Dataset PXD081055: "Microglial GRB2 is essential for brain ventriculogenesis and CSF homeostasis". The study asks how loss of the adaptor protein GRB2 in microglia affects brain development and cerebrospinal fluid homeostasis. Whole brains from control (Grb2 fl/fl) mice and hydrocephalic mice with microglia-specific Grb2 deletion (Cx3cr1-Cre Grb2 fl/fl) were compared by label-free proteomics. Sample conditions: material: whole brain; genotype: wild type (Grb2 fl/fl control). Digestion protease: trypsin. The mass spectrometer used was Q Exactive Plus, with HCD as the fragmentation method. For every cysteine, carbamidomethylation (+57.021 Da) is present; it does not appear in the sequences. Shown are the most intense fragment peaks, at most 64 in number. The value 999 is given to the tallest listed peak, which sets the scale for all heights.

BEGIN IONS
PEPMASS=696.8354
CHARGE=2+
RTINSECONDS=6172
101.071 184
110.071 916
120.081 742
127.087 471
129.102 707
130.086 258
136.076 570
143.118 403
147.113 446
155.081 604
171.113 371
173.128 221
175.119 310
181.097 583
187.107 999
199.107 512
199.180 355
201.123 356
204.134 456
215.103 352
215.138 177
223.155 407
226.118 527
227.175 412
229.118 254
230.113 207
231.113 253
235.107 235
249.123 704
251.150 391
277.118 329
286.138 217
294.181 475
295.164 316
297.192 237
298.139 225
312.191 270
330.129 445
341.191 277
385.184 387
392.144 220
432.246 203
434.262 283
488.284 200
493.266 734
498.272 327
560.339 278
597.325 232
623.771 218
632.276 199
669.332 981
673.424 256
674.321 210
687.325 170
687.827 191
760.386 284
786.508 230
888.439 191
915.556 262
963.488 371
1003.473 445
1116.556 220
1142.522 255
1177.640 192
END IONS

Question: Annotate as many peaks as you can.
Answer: y1 (147.113), y4 (434.262), y5 (597.325), y6 (760.386), y7 (888.439), y8 (1003.473), y9 (1116.556), b2 (277.118), y1-18 (129.102), y1-17 (130.086), a2 (249.123), prec-18^2 (687.827), Q immonium (101.071), F immonium (120.081), Y immonium (136.076)

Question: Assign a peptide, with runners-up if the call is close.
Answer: EFLDQYYSSIK [very strong]

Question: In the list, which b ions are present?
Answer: b2.

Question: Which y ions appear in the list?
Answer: y1, y4, y5, y6, y7, y8 and y9.

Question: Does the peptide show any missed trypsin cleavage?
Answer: Zero missed sites.

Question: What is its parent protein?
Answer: Nitric oxide synthase 1 (Nos1, Q9Z0J4), residues 360 to 370 (other genes whose proteins hold it: 1).